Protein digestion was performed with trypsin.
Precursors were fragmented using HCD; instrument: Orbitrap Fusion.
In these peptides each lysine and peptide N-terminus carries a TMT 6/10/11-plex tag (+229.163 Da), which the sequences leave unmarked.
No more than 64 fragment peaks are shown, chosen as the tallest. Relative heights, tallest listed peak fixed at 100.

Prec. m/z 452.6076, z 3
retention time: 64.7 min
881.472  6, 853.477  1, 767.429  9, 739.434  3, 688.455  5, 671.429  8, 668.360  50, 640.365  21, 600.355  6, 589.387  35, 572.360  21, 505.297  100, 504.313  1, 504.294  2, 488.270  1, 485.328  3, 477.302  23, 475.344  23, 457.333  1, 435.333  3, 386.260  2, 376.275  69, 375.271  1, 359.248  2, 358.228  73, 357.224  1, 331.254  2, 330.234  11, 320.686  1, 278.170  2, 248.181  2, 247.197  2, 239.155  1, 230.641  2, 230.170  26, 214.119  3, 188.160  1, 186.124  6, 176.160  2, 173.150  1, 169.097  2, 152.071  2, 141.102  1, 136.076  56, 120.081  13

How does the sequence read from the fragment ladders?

Precursor m/z 452.6076 at 3+ works out to 1354.801 Da neutral mass.

y ions in order from the C-terminus, measured from water plus a proton (19.018):
y1 376.275: +357.257 = K(+229.16)
y2 475.344: +99.069 = V
y3 589.387: +114.043 = N
y4 688.455: +99.068 = V
Taking the last y ion from MH+ leaves 667.35 = an unresolved gap

b ladder, read from the N-terminal end, beginning with a proton (1.007):
b1 358.228: +357.221 = Q with the terminal +229.16
b2 505.297: +147.069 = F
b3 668.360: +163.063 = Y
b4 767.429: +99.069 = V
b5 881.472: +114.043 = N
What remains between the final b ion and the whole peptide (MH+, less water)? 456.33 = possibly K(+229.16) + V (order not shown)

Spectrum assigned to QFYVNVK (calc. 1354.801 Da).

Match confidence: 99%
Assigned peaks: 505.297 is b2+ | 358.228 is b1+ | 376.275 is y1+ | 136.076 is imm. Y | 668.360 is b3+ | 589.387 is y3+ | 230.170 is cleaved tag | 477.302 is a2+ | 475.344 is y2+ | 572.360 is y3-NH3+ | 640.365 is a3+ | 120.081 is imm. F | 330.234 is a1+ | 767.429 is b4+ | 671.429 is y4-NH3+ | 186.124 is int(VN-CO) | 881.472 is b5+ | 688.455 is y4+ | 739.434 is a4+ | 214.119 is int(VN) | 359.248 is y1-NH3+ | 488.270 is b2-NH3+ | 853.477 is a5+ | 457.333 is y2-H2O+